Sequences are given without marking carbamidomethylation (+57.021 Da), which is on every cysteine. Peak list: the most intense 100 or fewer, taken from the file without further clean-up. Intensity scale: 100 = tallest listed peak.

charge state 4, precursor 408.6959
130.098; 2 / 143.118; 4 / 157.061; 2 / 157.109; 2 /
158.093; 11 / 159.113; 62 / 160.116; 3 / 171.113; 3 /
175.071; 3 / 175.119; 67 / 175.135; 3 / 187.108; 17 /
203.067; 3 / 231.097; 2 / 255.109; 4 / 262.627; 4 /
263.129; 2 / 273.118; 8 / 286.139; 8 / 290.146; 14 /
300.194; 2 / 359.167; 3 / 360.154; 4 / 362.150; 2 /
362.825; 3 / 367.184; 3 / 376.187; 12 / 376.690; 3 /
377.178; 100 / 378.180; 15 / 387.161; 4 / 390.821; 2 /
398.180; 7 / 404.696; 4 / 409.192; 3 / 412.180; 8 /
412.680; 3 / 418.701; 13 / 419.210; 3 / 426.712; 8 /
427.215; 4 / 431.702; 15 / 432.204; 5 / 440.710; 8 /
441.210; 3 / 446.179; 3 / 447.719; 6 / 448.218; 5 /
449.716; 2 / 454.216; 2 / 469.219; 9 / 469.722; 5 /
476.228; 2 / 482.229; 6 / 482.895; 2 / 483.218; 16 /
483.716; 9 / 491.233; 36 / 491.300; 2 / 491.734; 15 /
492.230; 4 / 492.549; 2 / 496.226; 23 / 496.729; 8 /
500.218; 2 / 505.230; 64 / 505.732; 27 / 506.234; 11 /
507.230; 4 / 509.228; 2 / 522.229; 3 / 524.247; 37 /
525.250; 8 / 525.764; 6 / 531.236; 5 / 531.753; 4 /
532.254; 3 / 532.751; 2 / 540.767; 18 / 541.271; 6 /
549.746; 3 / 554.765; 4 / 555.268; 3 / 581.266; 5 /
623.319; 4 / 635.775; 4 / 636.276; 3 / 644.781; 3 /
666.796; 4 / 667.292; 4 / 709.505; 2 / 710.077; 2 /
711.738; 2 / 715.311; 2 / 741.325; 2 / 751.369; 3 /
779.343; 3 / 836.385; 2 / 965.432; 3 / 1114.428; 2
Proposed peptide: SVLGDVGITEVFSDR and a calcium ion in place of two protons (+37.947 Da), position not fixed by the fragments
Match probability: 0.90
Close rivals: n/a
Protein's organism: Bos taurus
Ions assigned: 143.118: int. LG-CO; 157.109: y1-H2O; 158.093: y1-NH3; 159.113: a2; 160.116: a2 isotope; 171.113: int. LG; 175.071: int. SD-CO; 175.119: y1; 187.108: b2; 203.067: int. SD; 262.627: y4 2+; 263.129: y4 2+ isotope; 273.118: y2-NH3; 286.139: int. LGD; 290.146: y2; 300.194: b3; 359.167: y3-H2O; 360.154: y3-NH3; 377.178: y3; 378.180: y3 isotope; 446.179: y7 2+; 506.234: y4-H2O; 522.229: y9-H2O 2+; 524.247: y4; 525.250: y4 isotope; 531.236: y9 2+; 623.319: y5; 666.796: y12 2+; 667.292: y12 2+ isotope

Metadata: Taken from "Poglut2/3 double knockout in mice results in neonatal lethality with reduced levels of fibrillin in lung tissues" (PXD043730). The analysed material came from Mus musculus. Protein cleavage by trypsin. The mass spectrometer used was Q Exactive, with HCD as the fragmentation method.